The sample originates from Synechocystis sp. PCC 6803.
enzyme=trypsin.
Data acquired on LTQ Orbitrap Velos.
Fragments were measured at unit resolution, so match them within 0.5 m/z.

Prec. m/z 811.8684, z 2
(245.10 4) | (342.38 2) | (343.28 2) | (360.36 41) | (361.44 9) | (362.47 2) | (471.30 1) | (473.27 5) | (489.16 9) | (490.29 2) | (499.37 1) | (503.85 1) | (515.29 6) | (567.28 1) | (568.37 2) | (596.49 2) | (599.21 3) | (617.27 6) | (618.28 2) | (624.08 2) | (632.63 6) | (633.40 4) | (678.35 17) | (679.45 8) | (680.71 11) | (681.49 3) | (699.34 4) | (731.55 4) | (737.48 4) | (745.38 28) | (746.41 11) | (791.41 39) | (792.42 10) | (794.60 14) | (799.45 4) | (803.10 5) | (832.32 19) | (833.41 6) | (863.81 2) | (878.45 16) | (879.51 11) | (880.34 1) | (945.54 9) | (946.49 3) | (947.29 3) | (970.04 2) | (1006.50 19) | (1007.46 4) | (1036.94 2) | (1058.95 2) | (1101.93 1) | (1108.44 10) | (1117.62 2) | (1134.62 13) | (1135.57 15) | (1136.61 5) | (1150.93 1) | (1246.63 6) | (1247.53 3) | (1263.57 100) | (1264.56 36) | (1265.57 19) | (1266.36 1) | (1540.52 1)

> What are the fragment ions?
- 360.36: y3
- 489.16: y4
- 617.27: y5
- 745.38: y6
- 832.32: y7
- 945.54: y8
- 1108.44: y9
- 515.29: b4
- 678.35: b5
- 791.41: b6
- 878.45: b7
- 1006.50: b8
- 1134.62: b9
- 1263.57: b10
- 245.10: y2-H2O
- 599.21: y5-H2O
- 1246.63: b10-NH3
- 803.10: precursor-H2O++
- 361.44: y3 M+1
- 490.29: y4 M+1
- 618.28: y5 M+1
- 679.45: b5 M+1
- 746.41: y6 M+1
- 792.42: b6 M+1
- 833.41: y7 M+1
- 879.51: b7 M+1
- 946.49: y8 M+1
- 1007.46: b8 M+1
- 1247.53: b10-NH3 M+1
- 1264.56: b10 M+1

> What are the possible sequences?
TRQEYLSQQEPED
How sure: 99%

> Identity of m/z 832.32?
m/z 832.32 is assigned as y7, that is, the last 7 residues (SQQEPED), charge 1+.

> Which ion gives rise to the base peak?
Peak at m/z 1263.57, assigned b10: the first 10 residues (TRQEYLSQQE), charge 1+.